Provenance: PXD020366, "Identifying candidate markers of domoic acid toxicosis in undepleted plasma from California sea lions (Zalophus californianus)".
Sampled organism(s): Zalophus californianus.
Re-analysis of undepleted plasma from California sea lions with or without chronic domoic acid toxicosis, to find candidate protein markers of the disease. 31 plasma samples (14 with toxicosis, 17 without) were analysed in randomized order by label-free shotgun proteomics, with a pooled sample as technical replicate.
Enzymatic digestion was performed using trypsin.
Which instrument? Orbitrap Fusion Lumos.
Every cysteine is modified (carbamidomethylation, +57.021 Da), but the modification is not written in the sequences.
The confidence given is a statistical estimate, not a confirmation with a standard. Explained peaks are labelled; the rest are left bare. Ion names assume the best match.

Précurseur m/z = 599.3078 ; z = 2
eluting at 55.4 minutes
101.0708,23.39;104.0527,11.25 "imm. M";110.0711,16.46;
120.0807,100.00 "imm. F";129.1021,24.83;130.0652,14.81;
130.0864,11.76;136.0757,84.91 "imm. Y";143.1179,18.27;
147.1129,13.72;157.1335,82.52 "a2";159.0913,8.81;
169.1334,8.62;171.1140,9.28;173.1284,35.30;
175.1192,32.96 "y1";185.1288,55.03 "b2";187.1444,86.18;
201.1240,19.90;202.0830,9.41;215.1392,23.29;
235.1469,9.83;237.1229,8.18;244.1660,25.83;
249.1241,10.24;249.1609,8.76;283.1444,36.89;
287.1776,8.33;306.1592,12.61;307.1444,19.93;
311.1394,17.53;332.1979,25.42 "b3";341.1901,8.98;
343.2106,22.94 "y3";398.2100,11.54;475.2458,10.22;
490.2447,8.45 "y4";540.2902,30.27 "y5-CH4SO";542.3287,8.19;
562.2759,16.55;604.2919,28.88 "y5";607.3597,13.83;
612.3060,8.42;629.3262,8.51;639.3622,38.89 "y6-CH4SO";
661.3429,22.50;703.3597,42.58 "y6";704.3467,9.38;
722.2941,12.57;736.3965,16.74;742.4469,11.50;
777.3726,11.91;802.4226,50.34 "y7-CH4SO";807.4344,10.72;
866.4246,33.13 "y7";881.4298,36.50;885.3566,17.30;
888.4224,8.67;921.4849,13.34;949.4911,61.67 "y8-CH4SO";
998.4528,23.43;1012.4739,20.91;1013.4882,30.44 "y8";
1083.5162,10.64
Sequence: AIFYVNM[Oxidation]PAR 99%
Mass error: -0.1 ppm
Share of listed intensity explained: 48%
Backbone bonds with an ion: 7 of 9
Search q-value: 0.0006
Protein's organism: Zalophus californianus